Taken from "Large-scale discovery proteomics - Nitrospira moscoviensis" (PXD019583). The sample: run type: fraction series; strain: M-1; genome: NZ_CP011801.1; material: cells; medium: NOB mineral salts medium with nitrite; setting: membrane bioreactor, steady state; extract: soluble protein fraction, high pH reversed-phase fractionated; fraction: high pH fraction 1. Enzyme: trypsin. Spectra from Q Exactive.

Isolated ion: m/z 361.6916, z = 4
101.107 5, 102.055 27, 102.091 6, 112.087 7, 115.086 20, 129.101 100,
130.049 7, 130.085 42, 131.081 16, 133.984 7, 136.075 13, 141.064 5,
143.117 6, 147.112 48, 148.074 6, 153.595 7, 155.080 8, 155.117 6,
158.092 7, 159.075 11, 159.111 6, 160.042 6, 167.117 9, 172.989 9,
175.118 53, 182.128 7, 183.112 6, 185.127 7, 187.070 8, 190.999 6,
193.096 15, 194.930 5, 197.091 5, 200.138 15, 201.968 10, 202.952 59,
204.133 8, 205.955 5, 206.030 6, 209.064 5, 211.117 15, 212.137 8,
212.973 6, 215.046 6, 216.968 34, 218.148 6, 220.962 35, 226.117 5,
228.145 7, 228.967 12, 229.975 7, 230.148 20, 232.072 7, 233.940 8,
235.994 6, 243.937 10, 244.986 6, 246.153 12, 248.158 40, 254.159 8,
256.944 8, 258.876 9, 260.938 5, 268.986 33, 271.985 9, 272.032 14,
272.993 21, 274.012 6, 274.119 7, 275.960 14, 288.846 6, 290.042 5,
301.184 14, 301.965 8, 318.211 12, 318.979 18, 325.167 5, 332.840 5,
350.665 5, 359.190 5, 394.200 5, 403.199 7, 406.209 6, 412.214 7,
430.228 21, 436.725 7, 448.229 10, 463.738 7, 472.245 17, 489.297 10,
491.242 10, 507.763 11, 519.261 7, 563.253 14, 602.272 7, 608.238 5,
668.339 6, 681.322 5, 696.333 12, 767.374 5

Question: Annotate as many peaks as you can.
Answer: y1 at 147.112 | y2 at 248.158 | y5 at 491.242 | y8++ at 436.725 | y9++ at 472.245 | y10++ at 507.763 | b2 at 200.138 | b3 at 301.184 | b4 at 430.228 | y1-H2O at 129.101 | y1-NH3 at 130.085 | y2-H2O at 230.148 | y3-H2O at 359.190 | y6-NH3 at 602.272 | y9-NH3++ at 463.738 | b2-H2O at 182.128 | b2-NH3 at 183.112 | b4-H2O at 412.214 | a1 at 101.107 | E immonium at 102.055 | R-NH3 immonium at 112.087

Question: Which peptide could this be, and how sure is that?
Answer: KATEAARPQGGETK
Confidence: 99%

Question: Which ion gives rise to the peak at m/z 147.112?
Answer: m/z 147.112 is due to y1, that is, the last residue (K), charge 1+.

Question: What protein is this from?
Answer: Uncharacterized protein (NITMOv2_1149, A0A0K2G9G4), residues 102 to 115.